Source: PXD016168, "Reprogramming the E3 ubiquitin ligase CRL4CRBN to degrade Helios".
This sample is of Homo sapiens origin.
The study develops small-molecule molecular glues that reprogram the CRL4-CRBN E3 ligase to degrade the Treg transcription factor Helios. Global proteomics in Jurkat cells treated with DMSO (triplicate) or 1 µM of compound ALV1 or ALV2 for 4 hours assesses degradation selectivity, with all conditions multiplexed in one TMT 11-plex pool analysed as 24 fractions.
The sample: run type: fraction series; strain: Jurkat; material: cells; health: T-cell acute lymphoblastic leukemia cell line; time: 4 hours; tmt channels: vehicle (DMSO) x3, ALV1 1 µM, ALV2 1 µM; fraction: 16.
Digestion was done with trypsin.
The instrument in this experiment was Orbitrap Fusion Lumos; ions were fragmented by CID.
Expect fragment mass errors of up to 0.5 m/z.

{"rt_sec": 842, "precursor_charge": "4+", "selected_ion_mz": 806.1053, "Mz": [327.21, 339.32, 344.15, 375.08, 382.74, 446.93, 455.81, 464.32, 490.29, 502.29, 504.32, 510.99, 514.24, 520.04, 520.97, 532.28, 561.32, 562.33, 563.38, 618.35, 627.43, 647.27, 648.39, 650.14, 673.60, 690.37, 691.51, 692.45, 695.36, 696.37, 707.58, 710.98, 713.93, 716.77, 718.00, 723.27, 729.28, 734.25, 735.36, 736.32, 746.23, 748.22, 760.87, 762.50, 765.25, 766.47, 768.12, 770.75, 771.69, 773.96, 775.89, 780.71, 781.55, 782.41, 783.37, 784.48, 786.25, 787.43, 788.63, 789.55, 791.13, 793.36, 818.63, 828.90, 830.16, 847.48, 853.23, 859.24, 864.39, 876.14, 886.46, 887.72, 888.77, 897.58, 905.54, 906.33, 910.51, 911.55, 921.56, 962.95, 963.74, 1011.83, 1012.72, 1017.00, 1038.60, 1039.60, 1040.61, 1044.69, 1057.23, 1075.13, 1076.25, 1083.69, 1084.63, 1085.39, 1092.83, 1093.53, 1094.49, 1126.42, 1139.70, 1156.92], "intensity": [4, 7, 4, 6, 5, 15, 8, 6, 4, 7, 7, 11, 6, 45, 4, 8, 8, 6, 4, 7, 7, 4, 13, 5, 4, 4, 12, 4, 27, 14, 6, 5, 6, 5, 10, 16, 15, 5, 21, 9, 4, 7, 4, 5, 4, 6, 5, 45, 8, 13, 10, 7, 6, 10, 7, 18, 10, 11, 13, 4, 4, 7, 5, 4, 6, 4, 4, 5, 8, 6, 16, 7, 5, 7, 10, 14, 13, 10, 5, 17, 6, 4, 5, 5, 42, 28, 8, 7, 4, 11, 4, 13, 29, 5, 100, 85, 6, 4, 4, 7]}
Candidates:
1) [TMT6plex]-QSSYSQQPYNNQGQQQN[Deamidated]M[Oxidation]ESSGSQGGR (speculative)
2) [TMT6plex]-QSSYSQQPYN[Deamidated]NQGQQQNM[Oxidation]ESSGSQGGR (speculative)
3) [TMT6plex]-QSSYSQQPYNN[Deamidated]QGQQQNM[Oxidation]ESSGSQGGR (speculative)
4) [TMT6plex]-QSSYSQQPYNNQGQQ[Deamidated]QNM[Oxidation]ESSGSQGGR (speculative)
The doubt is over which residue is modified.
Peak annotations (top candidate): 520.04 is b7++, 532.28 is b3, 561.32 is y6, 648.39 is y7, 695.36 is b4, 696.37 is b4 isotope, 735.36 is y8, 736.32 is y8 isotope, 782.41 is b5, 784.48 is y15++, 864.39 is y9, 905.54 is y17++, 910.51 is b6, 1038.60 is b7, 1039.60 is b7 isotope, 1083.69 is y20-H2O++, 1092.83 is y20++, 1126.42 is y11